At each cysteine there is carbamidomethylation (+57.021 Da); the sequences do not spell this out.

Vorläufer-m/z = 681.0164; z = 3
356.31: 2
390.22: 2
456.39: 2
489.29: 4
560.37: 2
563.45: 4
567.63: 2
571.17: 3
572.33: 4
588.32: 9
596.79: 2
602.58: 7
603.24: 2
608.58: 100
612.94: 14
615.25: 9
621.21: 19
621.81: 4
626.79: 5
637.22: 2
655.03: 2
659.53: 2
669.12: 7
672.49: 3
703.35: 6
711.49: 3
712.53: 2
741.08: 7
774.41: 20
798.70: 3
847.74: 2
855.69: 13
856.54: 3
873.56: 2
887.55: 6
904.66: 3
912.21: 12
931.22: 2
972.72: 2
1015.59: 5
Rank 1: W[Dioxidation]LNDGAKPTDTVHNILSK
ID confidence: 90%
PTMs: dioxidation on W1
Calculated monoisotopic mass: 2040.0276 Da
Precursor error: -0.1 ppm
Share of listed intensity explained: 54%
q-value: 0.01
Protein: Small ribosomal subunit protein bS16 (rpsP, A6QGD8)
Position in protein: 60-77
Organism: Staphylococcus aureus
Observed mass: 2040.027 Da
Peak labels: y17³⁺ at 608.58 | y11²⁺ at 612.94 | y6 at 711.49 | y6 iso1 at 712.53 | y14²⁺ at 741.08 | y15²⁺ at 798.70 | y16²⁺ at 855.69 | b16²⁺ at 904.66 | y17²⁺ at 912.21 | b9 at 1015.59

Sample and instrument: The analysed material came from Staphylococcus aureus subsp. aureus str. Newman. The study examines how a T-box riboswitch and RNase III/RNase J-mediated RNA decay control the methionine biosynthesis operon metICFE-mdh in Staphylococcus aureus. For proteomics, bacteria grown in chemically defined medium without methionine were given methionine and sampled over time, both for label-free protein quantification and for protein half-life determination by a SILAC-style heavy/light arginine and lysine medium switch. Protein digestion was performed with trypsin. Peptides were fragmented with CID. The fragment scans are low resolution (about ±0.5 m/z).